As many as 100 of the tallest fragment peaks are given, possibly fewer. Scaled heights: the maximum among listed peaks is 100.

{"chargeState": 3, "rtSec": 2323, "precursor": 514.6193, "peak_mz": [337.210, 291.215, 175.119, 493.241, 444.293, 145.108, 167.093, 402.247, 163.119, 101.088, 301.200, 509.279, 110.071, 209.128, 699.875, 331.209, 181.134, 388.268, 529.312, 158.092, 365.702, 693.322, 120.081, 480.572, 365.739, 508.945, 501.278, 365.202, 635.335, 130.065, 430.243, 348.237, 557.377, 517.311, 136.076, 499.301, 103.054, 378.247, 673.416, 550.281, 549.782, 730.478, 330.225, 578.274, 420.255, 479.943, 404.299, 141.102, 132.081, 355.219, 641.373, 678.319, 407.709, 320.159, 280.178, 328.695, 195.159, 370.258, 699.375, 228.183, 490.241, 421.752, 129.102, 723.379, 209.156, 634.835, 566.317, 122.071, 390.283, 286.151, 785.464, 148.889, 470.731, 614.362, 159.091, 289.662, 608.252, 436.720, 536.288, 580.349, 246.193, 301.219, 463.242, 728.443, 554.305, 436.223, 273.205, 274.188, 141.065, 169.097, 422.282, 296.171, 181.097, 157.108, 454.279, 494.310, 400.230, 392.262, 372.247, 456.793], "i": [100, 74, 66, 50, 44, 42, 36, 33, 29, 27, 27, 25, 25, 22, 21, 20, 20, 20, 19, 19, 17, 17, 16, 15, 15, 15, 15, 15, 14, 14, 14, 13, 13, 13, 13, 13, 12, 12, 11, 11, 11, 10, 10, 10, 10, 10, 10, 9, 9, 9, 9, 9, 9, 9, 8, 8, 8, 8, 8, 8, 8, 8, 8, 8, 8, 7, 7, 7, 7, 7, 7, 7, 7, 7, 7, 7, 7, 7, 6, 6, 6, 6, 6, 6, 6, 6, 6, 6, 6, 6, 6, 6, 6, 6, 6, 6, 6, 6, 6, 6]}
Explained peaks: intact tag at 145.108, y1-H2O at 157.108, y1-NH3 at 158.092, y1 at 175.119, y2 at 274.188, y3 at 331.209, b2-NH3 at 355.219, b2 at 372.247, b6 2+ at 407.709, b7 2+ at 436.223, y4 at 444.293, b8 2+ at 493.241, parent-NH3 3+ at 508.945, parent-NH3 3+ 13C at 509.279, b9 2+ at 549.782, b9 2+ 13C at 550.281, y5 at 557.377, b4-NH3 at 566.317, b11 2+ at 634.835, y7 at 728.443, y8 at 785.464
ID: (+144.10)-ARPNC(+71.04)GGNLLGVR (favoured, 75%)
Neutral mass: 1540.836 Da

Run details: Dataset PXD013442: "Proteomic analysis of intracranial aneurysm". The material is from Homo sapiens. Sample conditions: material: brain vessel tissue; groups in itraq mix: control and three intracranial aneurysm subgroups (pooled). Digestion was done with trypsin. The instrument in this experiment was LTQ Orbitrap; ions were fragmented by HCD.